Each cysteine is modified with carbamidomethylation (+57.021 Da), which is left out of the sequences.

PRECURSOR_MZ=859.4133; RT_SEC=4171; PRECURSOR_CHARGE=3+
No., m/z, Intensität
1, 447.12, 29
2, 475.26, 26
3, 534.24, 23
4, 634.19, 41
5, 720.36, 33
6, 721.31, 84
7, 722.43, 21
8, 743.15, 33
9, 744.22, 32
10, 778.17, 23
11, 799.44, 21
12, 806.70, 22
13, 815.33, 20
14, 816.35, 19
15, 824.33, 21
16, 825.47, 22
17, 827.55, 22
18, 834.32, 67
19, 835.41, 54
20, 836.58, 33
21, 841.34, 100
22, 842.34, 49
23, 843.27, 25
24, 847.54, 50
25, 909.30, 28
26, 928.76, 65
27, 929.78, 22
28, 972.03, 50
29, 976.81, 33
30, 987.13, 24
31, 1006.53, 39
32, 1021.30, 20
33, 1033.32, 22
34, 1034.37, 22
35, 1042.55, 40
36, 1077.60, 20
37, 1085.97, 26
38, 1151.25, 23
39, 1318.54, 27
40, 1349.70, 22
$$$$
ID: LCYVALDFEQEMATALSSSALEK
Probability correct: 90%
PTMs: only the fixed ones; Calculated monoisotopic mass: 2575.2186 Da; Mass error: -0.2 ppm; Intensity explained: 38%; Source protein: Actin (P53498); Precursor neutral mass: 2575.218 Da
Peak labels:
m/z 634.19: y6
m/z 720.36: b6
m/z 721.31: y7
m/z 722.43: y7+i
m/z 827.55: b14-H2O^2
m/z 834.32: y8
m/z 928.76: y17^2 or b16^2
m/z 972.03: b17^2
m/z 1006.53: y10
m/z 1021.30: y19^2
m/z 1077.60: y11
m/z 1085.97: b20-H2O^2 or b20-NH3^2
m/z 1151.25: b21^2

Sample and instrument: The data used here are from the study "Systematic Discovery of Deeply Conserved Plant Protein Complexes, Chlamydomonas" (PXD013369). The specimen is from Chlamydomonas reinhardtii. Recorded for this sample: run type: fraction series; material: whole cells; fraction: 50. The proteins underwent trypsin digestion. Frag. method: CID. MS2 resolution: low (0.5 m/z tolerance).